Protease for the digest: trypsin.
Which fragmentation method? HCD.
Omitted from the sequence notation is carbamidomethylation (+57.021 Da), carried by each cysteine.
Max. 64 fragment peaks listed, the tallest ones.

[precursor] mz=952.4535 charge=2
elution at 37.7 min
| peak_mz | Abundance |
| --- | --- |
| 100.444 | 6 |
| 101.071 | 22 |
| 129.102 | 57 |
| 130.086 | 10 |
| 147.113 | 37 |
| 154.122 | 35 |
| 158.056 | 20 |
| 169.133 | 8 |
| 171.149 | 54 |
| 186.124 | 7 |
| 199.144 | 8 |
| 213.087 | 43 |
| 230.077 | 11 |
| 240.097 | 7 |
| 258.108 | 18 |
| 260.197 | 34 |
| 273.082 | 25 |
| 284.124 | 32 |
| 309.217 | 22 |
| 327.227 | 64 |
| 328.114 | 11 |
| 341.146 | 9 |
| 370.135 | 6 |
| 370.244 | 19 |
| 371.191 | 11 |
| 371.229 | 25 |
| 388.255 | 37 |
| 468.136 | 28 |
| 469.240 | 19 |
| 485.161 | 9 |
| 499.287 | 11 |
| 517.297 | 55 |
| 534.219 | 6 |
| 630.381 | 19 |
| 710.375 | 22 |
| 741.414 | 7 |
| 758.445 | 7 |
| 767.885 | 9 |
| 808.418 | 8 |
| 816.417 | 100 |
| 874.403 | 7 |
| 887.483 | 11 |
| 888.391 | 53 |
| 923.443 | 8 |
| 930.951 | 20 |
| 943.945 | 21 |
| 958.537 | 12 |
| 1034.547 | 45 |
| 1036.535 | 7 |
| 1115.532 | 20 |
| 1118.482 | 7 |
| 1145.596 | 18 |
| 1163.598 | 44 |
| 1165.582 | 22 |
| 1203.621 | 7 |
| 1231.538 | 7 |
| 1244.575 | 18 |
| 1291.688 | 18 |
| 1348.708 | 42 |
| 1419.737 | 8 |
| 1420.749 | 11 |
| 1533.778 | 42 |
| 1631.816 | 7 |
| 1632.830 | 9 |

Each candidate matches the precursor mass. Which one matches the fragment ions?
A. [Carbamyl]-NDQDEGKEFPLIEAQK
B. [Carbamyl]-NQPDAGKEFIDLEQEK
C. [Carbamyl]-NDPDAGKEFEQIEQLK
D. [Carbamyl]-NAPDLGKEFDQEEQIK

C. The b and y ions that match come to 5 for A, 2 for B, 20 for C and 5 for D.

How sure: 90%
Labelled peaks: immonium Q = 101.071; y_1-H2O = 129.102; y_1-NH3 = 130.086; y_1 = 147.113; b_1 = 158.056; int(GK) = 186.124; int(DP) = 213.087; int(EQ-H2O) = 240.097; int(EQ) = 258.108; y_2 = 260.197; b_2 = 273.082; int(PDA) = 284.124; int(DPD) = 328.114; int(PDAG) = 341.146; b_3 = 370.135; y_3-H2O = 370.244; int(EQI) = 371.191; y_3-NH3 = 371.229; y_3 = 388.255; b_4-NH3 = 468.136; int(PDAGK) = 469.240; b_4 = 485.161; y_4-H2O = 499.287; y_4 = 517.297; int(EFEQ) = 534.219; y_5 = 630.381; y_12++ = 710.375; y_6-NH3 = 741.414; y_6 = 758.445; y_13++ = 767.885; y_14++ = 816.417; y_7 = 887.483; prec-NH3++ = 943.945; y_8 = 1034.547; y_9 = 1163.598; y_10 = 1291.688; y_11 = 1348.708; y_12 = 1419.737; y_12 13C = 1420.749; y_14 = 1631.816; y_14 13C = 1632.830